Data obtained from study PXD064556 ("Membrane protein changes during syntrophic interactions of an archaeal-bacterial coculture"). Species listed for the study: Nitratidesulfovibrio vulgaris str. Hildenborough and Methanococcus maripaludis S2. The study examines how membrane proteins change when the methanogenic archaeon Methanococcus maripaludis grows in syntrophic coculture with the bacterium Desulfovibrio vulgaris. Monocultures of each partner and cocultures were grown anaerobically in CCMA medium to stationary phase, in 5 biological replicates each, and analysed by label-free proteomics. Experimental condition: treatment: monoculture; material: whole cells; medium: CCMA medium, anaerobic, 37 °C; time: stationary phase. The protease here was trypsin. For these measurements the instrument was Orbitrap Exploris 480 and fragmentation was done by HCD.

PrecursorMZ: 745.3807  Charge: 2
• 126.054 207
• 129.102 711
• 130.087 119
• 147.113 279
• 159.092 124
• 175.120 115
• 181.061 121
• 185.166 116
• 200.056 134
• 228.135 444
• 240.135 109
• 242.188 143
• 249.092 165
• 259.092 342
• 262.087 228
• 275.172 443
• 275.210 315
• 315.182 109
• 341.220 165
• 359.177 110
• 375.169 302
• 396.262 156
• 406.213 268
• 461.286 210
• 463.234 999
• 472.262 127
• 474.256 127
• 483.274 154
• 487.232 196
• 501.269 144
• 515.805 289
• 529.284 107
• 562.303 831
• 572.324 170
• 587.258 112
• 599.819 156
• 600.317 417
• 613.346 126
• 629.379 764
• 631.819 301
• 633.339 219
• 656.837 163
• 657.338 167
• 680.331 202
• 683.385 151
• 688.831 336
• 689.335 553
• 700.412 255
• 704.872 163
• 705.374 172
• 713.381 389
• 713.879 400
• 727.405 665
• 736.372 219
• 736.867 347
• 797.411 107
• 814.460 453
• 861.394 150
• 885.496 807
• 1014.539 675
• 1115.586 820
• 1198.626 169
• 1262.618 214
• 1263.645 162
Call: INM(+15.99)TEANAPAWKK
Assignment confidence: 99%
PTMs: oxidation on M3 | Monoisotopic mass: 1488.7395 Da | Precursor mass error: +4.9 ppm | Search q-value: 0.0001 | Source protein: Tungsten containing formylmethanofuran dehydrogenase, subunit F (fwdF, Q6LXV1) | Position in protein: 333-345 | Taxon: Methanococcus maripaludis | Neutral mass: 1488.747 Da | Residues the ladder does not order: P9-A10
Peaks accounted for:
  129.102 y1-18
  130.087 y1-17
  147.113 y1
  159.092 immonium W
  228.135 b2
  240.135 internal APA
  249.092 internal M(+15.99)T
  262.087 internal NM(+15.99)
  275.210 y2
  315.182 internal WK
  375.169 b3
  461.286 y3
  483.274 internal PAWK
  587.258 b5-18
  599.819 y11-64(2+)
  629.379 y5
  631.819 y11(2+)
  656.837 y12-64(2+)
  657.338 y12-64(2+) isotope
  680.331 y12-17(2+)
  683.385 y6-17
  688.831 y12(2+)
  689.335 y12(2+) isotope
  700.412 y6
  713.381 precursor-64(2+)
  713.879 precursor-64(2+) isotope
  736.372 precursor-18(2+)
  736.867 precursor-17(2+)
  814.460 y7
  861.394 b8
  885.496 y8
  1014.539 y9
  1115.586 y10
  1198.626 y11-64
  1262.618 y11